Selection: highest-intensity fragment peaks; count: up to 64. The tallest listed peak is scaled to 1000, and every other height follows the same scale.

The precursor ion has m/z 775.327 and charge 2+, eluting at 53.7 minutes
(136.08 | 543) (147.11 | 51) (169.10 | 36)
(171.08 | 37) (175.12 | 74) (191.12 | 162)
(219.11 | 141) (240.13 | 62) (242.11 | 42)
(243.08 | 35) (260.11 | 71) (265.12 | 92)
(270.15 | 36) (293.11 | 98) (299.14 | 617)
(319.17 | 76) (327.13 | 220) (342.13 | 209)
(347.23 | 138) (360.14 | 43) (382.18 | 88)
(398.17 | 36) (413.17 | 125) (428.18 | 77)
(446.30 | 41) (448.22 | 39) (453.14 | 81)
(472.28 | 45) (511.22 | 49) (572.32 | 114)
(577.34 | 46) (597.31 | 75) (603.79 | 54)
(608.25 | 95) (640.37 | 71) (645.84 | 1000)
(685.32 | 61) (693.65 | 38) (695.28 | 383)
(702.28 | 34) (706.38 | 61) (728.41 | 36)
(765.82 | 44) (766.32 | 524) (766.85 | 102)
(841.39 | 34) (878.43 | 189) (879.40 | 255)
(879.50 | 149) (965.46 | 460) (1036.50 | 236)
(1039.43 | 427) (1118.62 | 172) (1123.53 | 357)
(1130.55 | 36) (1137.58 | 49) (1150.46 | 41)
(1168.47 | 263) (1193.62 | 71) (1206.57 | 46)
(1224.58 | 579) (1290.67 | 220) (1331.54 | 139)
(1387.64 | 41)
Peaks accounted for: 175.12 = y1 +R, 319.17 = y3 +GS, 448.22 = y4 +E, 608.25 = y5 +C[Carbamidomethyl], 695.28 = y6 +S, 766.32 = y7 +A, 879.40 = y8 +L, 1039.43 = y9 +C[Carbamidomethyl], 1168.47 = y10 +E, 1331.54 = y11 +Y, 219.11 = b2 +AF, 382.18 = b3 +Y, 511.22 = b4 +E, 1150.46 = y10-H2O, 191.12 = a2, 453.14 = internal YEC[Carbamidomethyl], 136.08 = imm Y
Peptide call: AFYEC[Carbamidomethyl]LASC[Carbamidomethyl]EGSR
Estimated probability: 0.99
Share of listed intensity explained: 34%
Bond coverage: 10 of 12
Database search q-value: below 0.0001
Residues whose order the peaks leave open: A1-F2, G11-S12
Probably mixed in: YYTSASGDEMVSLK/2 at m/z 775.86, with 147.11 = y1, 327.13 = b2, 347.23 = y3, 428.18 = b3, 446.30 = y4, 577.34 = y5, 706.38 = y6, 878.43 = y8, 965.46 = y9, 1036.50 = y10, 1123.53 = y11, 1224.58 = y12, 1387.64 = y13

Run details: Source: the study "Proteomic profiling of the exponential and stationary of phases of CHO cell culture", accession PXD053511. The material is from Cricetulus griseus. Recorded for this sample: strain: CHO-K1GS (non-antibody producing); material: cell pellet; medium: CD FortiCHO with 4 mM L-glutamine; treatment: cycloheximide before harvest; dose: 100 µg/ml for 5 min; time: 96 h (exponential phase). Enzyme: trypsin. Instrument: Orbitrap Eclipse; fragmentation: HCD.